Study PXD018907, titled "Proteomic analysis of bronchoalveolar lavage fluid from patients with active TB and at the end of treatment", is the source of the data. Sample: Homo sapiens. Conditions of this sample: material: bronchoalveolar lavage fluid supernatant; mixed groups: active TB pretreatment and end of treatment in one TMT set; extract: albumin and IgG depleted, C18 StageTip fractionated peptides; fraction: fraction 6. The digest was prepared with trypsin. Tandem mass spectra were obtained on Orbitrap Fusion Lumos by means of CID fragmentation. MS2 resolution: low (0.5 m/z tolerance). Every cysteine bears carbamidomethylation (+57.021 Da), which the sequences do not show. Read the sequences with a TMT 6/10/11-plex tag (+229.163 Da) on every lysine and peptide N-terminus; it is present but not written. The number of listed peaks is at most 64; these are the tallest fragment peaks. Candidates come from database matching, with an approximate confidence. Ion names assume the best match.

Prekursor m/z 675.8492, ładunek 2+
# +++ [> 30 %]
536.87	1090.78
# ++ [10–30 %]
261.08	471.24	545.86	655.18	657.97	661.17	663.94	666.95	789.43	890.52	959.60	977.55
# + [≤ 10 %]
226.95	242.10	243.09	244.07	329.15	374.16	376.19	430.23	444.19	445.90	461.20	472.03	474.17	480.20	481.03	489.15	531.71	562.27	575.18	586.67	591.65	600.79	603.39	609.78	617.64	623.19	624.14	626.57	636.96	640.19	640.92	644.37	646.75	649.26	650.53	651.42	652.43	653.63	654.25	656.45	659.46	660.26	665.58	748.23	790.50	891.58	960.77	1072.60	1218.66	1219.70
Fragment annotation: {"243.09": "y(2)-H2O", "261.08": "y(2)", "374.16": "y(3)", "444.19": "y(4)-NH3", "461.20": "y(4)", "474.17": "b(2)", "562.27": "y(5)", "603.39": "b(3)", "666.95": "precursor-H2O^2", "789.43": "b(4)", "790.50": "b(4) iso1", "890.52": "b(5)", "891.58": "b(5) iso1", "959.60": "b(6)-H2O", "960.77": "b(6)-H2O iso1", "977.55": "b(6)", "1072.60": "b(7)-H2O", "1090.78": "b(7)", "1218.66": "b(8)", "1219.70": "b(8) iso1"}
Shortlist:
* LMEWTSLQN, confident
PTMs: only the fixed ones
Elemental formula: C57[13C]4H96N13[15N]O18S
Calculated mass: 1349.6852 Da
Neutral mass: 1349.684 Da
Specificity: one end was not made by the enzyme
Residues the ladder does not order: L1-M2